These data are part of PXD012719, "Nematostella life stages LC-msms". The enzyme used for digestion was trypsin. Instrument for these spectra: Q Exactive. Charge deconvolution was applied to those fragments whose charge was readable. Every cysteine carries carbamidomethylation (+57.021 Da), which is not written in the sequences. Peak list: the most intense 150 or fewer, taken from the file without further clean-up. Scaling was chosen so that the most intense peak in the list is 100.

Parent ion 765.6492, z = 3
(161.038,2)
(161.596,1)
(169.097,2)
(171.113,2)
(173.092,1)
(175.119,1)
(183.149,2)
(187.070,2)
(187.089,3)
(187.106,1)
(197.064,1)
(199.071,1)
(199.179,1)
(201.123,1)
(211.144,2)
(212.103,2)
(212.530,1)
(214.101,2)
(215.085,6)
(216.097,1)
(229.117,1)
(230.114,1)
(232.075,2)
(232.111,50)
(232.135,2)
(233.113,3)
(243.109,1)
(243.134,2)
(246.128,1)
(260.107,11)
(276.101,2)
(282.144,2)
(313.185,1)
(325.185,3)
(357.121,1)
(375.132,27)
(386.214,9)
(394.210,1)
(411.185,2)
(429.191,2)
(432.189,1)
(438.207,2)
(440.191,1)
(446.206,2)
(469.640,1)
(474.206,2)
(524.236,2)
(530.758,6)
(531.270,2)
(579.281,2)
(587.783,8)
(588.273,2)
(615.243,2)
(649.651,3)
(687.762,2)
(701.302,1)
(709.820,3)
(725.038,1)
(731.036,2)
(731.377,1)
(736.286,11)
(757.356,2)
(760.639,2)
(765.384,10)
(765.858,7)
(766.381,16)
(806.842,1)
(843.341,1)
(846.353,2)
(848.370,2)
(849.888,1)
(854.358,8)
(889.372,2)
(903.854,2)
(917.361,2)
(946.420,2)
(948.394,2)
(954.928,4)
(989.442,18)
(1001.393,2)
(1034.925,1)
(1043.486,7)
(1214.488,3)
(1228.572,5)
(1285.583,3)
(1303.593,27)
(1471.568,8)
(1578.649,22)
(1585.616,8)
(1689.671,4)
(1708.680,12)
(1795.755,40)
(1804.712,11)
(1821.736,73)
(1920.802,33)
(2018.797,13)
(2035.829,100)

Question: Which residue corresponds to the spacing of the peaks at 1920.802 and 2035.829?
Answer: Gap: 115.027 | Match: aspartate (D) | Residue mass: 115.027

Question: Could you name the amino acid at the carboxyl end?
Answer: R = arginine.

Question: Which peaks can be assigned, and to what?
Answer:
- 175.12: y1 +R
- 386.21: y4 +PGG
- 530.76: y9(2+)
- 587.78: y10(2+) +N
- 1303.59: y11 +E
- 709.82: y12(2+) +D
- 1578.65: y13 +C
- 854.36: y14(2+) +E
- 1821.74: y15 +N
- 1920.80: y16 +V
- 2035.83: y17 +D
- 260.11: b2 +CV
- 375.13: b3 +D
- 474.21: b4 +V
- 946.42: y8-NH3
- 1043.49: y9-NH3
- 1285.58: y11-H2O
- 701.30: y12-NH3(2+)
- 1689.67: y14-H2O
- 1804.71: y15-NH3
- 2018.80: y17-NH3
- 357.12: b3-H2O
- 232.11: a2
- 446.21: a4
- 212.10: int. NP
- 233.11: a2 iso1

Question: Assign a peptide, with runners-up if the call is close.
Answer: CVDVNECDENPNFCRPGGR (99%)